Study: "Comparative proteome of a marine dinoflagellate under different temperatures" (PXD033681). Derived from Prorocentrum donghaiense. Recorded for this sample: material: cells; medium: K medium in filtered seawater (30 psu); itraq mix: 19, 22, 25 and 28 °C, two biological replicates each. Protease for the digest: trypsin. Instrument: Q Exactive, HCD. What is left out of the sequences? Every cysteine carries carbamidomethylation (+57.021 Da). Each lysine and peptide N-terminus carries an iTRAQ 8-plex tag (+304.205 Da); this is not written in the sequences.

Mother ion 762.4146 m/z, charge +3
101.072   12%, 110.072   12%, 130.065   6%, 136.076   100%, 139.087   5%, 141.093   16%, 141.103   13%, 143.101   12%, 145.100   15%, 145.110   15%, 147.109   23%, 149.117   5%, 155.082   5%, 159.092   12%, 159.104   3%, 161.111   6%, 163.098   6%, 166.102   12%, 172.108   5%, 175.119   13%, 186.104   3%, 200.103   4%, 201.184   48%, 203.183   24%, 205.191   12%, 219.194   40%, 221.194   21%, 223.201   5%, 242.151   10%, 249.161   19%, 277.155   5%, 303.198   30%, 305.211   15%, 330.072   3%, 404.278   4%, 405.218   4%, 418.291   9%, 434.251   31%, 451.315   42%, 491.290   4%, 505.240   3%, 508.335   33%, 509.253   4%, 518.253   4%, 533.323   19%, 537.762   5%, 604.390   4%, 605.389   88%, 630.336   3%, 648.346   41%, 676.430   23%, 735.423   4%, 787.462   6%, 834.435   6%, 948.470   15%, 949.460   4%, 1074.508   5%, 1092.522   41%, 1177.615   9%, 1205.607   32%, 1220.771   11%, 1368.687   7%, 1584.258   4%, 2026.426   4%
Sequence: EVDWNSGIYLQAPGK
Estimated probability: 0.99
PTMs: only the fixed ones | Molecular formula: C90[13C]14H161N25[15N]2O30 | Bonds covered: 12 of 14 | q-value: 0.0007 | Protein match: Peridinin-chlorophyll a-binding protein (PCP, A0A2U8YM09)
Annotation:
Q immonium 101.072
Y immonium 136.076
internal PG 155.082
W immonium 159.092
internal QA-CO 172.108
internal QA 200.103
internal LQ 242.151
internal IY-CO 249.161
internal IY 277.155
y3 2+ 303.198
intact tag 305.211
b1 434.251
y1 451.315
y2 508.335
b2 533.323
y3 605.389
b3-H2O 630.336
b3 648.346
y4 676.430
y5-NH3 787.462
b4 834.435
b5 948.470
b7-H2O 1074.508
b7 1092.522
a8 1177.615
b8 1205.607
b9 1368.687